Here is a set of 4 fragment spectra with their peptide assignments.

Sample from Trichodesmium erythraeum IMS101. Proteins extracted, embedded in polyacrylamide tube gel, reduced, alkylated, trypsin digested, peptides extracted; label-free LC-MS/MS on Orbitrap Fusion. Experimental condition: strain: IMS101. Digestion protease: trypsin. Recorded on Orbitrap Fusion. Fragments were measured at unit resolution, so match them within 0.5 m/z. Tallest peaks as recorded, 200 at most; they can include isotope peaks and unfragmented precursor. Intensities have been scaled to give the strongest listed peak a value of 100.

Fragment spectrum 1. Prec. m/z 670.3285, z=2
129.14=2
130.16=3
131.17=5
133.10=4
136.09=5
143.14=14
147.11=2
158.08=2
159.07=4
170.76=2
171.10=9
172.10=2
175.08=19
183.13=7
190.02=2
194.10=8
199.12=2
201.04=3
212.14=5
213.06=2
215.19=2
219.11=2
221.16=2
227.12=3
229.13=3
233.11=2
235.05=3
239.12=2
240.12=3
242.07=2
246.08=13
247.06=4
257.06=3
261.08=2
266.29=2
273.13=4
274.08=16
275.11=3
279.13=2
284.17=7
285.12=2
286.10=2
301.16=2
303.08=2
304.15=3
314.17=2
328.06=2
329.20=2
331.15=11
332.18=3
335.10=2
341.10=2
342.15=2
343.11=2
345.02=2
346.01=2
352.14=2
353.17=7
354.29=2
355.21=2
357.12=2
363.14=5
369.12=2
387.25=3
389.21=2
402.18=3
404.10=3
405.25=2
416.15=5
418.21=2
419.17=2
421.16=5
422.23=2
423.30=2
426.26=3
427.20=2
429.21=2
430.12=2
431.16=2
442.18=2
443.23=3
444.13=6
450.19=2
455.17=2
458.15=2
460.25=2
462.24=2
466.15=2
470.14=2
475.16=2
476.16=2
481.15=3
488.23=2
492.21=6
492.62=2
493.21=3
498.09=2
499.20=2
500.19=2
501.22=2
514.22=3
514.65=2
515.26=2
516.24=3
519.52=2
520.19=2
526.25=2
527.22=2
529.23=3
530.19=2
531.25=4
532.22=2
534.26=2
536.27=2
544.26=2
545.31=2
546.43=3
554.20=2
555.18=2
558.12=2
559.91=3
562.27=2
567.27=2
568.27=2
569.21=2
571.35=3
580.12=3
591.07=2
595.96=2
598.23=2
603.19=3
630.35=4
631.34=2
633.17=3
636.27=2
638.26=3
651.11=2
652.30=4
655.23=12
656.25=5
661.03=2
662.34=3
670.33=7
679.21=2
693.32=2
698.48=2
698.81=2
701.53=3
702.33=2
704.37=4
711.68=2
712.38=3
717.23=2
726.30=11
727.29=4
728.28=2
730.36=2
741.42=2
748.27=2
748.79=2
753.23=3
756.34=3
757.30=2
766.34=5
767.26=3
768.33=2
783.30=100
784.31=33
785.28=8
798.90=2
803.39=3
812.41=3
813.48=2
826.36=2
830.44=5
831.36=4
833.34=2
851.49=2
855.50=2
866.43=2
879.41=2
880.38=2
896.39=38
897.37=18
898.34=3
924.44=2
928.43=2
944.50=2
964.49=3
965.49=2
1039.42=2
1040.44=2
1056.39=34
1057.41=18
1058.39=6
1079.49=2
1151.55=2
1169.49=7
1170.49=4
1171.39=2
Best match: GIIC(+57.02)IGAYAMDR
ID confidence: high
Matched intensity: 46%
Protein's organism: Trichodesmium erythraeum
Labelled peaks: y7 at 783.30, y8 at 896.39, y9 at 1056.39, y7 iso1 at 784.31, y1 at 175.08, y8 iso1 at 897.37, y9 iso1 at 1057.41, a2 at 143.14, y5 at 655.23, y6 at 726.30, b2 at 171.10, b3 at 284.17, y10 at 1169.49, y4 at 492.21, b4 at 444.13, b8-H2O at 830.44, y3 at 421.16, immonium Y at 136.09, y5 iso1 at 656.25, a4 at 416.15, y2-NH3 at 273.13, y10 iso1 at 1170.49, y6 iso1 at 727.29, b4-H2O at 426.26, y5-NH3 at 638.26, y3-NH3 at 404.10, y9-NH3 at 1039.42, y1-NH3 at 158.08, y4-NH3 at 475.16, y3 iso1 at 422.23

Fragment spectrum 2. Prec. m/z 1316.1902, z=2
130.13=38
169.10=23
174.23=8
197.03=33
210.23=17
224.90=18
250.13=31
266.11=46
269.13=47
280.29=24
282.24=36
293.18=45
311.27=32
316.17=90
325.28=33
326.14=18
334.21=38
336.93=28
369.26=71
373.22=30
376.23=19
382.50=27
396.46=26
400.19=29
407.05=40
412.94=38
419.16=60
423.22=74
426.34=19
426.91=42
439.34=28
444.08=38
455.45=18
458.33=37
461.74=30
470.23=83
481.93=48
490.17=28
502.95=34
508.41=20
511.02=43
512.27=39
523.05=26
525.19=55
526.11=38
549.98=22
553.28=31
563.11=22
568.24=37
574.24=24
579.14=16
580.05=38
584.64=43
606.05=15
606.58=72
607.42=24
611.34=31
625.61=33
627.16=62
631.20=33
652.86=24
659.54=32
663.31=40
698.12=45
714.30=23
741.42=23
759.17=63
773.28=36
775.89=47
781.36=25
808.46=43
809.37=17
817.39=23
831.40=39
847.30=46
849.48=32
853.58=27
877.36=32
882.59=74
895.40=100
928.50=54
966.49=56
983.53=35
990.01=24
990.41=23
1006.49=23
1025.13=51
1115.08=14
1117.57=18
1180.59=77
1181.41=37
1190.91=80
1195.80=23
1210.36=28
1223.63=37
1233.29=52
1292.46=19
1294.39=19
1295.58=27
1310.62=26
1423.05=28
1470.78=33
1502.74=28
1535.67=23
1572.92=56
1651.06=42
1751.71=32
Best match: LSDLPVEVIENLEDAVSQAVYLSK
ID confidence: fairly high
Matched intensity: 12%
Protein's organism: Trichodesmium erythraeum
Labelled peaks: y8 at 895.40, b3 at 316.17, y11 at 1180.59, b9 at 966.49, y7 at 808.46, y11 iso1 at 1181.41, b8 at 853.58, b5-H2O at 508.41, y7 iso1 at 809.37

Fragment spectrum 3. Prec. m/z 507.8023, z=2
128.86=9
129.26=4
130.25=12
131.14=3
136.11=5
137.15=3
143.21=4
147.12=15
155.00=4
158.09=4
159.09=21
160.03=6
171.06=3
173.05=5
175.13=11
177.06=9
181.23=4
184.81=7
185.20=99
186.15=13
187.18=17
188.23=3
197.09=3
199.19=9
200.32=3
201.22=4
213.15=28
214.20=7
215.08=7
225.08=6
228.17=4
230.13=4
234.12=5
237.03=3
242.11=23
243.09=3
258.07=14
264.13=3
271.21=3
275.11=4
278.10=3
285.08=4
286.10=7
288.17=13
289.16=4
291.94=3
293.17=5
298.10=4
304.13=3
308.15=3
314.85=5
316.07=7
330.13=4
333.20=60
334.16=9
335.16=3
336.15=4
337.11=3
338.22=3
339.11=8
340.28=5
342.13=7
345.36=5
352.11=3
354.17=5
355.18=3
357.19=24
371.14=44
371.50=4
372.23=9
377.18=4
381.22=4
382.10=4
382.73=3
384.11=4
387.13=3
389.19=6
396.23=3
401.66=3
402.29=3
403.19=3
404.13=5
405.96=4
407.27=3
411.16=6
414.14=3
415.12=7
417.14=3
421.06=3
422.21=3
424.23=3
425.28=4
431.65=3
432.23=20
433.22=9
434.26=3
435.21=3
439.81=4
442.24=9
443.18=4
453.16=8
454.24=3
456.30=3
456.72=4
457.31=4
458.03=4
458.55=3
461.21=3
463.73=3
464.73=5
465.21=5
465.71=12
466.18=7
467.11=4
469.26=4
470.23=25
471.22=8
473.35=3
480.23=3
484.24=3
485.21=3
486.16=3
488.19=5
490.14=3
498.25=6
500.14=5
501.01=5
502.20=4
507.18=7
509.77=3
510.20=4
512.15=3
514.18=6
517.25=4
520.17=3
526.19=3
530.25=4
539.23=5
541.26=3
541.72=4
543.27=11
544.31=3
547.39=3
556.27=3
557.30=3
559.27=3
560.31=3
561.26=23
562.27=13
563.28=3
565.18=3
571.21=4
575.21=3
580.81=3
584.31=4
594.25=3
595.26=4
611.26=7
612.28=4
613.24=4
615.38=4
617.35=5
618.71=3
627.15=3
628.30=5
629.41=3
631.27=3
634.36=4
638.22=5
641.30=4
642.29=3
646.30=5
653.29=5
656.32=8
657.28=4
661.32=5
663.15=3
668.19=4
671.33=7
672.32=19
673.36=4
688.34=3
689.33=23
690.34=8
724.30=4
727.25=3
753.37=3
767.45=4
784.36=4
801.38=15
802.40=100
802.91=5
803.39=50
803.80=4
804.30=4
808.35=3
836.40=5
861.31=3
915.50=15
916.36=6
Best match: VILQEVWK
ID confidence: high
Matched intensity: 31%
Protein's organism: Trichodesmium erythraeum
Labelled peaks: y6 at 802.40, a2 at 185.20, y2 at 333.20, b2 at 213.15, y5 at 689.33, y4 at 561.26, immonium W at 159.09, y3 at 432.23, y5-NH3 at 672.32, y1 at 147.12, y7 at 915.50, y4-H2O at 543.27, y5 iso1 at 690.34, y7 iso1 at 916.36, y5-NH3 iso1 at 673.36

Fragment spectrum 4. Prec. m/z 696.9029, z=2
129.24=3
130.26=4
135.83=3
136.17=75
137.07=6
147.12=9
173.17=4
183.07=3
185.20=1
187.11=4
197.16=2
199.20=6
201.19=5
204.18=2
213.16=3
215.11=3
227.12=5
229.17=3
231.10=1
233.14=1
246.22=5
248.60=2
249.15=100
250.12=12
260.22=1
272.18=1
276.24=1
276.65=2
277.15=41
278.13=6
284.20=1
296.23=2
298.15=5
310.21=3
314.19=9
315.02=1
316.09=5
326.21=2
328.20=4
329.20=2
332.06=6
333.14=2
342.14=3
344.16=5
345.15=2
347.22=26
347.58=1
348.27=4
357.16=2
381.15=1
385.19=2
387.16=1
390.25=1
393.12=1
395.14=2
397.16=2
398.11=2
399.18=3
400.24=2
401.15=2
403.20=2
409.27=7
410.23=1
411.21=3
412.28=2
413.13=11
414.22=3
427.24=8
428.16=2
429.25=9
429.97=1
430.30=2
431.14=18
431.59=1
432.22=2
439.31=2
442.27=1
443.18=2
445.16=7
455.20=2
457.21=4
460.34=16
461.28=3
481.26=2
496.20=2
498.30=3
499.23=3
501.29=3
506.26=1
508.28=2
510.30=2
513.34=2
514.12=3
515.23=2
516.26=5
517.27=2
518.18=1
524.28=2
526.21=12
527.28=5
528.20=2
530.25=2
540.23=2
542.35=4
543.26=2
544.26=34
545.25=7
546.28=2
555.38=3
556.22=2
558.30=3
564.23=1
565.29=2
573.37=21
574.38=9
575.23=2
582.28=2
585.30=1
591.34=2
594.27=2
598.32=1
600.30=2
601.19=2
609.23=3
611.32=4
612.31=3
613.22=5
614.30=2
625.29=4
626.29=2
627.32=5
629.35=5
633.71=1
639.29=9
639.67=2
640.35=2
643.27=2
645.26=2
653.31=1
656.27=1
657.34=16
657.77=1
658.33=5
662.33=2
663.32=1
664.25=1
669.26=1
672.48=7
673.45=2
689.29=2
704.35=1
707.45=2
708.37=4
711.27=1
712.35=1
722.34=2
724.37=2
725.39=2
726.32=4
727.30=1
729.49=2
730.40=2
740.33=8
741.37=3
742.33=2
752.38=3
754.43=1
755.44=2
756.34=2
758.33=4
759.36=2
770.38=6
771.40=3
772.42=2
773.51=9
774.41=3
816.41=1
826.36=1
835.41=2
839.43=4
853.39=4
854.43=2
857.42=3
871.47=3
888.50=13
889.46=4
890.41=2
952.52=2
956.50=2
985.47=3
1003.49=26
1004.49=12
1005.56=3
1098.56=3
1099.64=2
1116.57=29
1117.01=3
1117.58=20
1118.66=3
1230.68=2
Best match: YLLDDTVLITVK
ID confidence: high
Matched intensity: 34%
Protein's organism: Trichodesmium erythraeum
Labelled peaks: a2 at 249.15, b2 at 277.15, y10 at 1116.57, y3 at 347.22, y9 at 1003.49, y5 at 573.37, y4 at 460.34, y8 at 888.50, y9 iso1 at 1004.49, y1 at 147.12, y5 iso1 at 574.38, y7 at 773.51, y6 at 672.48, y2 at 246.22, y8 iso1 at 889.46, y2-NH3 at 229.17, y4 iso1 at 461.28, y7 iso1 at 774.41, y8-NH3 at 871.47, y5-H2O at 555.38, y6 iso1 at 673.45